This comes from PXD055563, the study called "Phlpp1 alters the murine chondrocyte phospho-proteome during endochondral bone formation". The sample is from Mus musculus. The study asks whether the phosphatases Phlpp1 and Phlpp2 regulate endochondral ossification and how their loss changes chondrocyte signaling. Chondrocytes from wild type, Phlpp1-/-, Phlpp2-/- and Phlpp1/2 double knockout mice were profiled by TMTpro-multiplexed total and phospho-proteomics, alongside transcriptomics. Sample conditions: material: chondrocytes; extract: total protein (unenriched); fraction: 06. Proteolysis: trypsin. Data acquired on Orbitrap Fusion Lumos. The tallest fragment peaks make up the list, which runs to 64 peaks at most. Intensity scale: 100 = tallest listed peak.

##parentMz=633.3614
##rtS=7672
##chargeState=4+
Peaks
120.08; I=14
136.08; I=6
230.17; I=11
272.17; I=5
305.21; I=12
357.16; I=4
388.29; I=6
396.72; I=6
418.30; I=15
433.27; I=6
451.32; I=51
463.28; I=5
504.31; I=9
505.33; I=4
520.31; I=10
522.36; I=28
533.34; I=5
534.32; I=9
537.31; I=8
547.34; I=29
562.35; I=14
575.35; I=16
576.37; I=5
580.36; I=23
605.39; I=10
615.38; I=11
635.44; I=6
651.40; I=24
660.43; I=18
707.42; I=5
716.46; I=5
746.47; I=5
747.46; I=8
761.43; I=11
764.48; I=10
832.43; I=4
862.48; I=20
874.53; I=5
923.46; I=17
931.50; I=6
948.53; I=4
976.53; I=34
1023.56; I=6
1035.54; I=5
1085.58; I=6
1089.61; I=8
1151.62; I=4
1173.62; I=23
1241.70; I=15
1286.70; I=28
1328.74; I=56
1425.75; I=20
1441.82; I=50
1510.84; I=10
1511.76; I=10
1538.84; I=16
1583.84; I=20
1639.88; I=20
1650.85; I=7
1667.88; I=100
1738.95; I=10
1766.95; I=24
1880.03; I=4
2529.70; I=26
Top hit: unassigned
Precursor neutral mass: 2529.416 Da